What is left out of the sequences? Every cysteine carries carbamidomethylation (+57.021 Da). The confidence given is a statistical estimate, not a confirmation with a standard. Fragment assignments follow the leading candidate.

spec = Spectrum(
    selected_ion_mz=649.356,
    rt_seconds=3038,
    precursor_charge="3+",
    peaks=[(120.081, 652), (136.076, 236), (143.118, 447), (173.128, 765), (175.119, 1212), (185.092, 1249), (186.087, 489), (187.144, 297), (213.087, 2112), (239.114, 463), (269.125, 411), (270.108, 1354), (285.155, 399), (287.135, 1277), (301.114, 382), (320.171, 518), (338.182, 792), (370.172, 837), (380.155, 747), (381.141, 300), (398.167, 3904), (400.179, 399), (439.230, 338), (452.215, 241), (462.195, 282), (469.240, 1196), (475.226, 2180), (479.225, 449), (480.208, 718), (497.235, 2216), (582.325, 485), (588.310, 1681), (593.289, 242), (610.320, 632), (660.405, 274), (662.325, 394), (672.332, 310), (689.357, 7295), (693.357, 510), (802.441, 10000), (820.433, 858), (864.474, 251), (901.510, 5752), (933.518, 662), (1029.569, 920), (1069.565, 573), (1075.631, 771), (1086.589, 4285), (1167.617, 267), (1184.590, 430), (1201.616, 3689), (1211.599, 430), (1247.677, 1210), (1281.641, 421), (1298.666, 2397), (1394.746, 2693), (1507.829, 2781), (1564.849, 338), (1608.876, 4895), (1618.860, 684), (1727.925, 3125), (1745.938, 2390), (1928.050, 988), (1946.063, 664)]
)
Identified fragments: [(120.081, "imm F"), (173.128, "a2"), (175.119, "y1"), (320.171, "b3-18"), (338.182, "b3"), (439.230, "b4"), (660.405, "y6"), (689.357, "y12-17^2"), (820.433, "y7"), (864.474, "y15-18^2"), (933.518, "y8"), (1075.631, "y9"), (1247.677, "y11"), (1394.746, "y12"), (1507.829, "y13"), (1608.876, "y14"), (1727.925, "y15-18"), (1745.938, "y15"), (1946.063, "precursor")]
Proposed peptide: SLHTLFGDK[+14.0157]LCTVATLR
P(correct): 90%
Modifications: methylation on K9
Chemical formula: C86H144N24O25S
Calculated mass: 1945.0455 Da
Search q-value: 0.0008
Organism: Homo sapiens
Stretches of unproven order: S1-L2, G7-D8, T12-L16

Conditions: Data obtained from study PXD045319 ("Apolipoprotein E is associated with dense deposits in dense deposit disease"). Biological source: Homo sapiens. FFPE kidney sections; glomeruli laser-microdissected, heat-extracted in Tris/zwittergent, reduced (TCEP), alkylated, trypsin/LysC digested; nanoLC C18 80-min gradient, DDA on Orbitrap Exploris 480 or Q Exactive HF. The enzyme used for digestion was trypsin.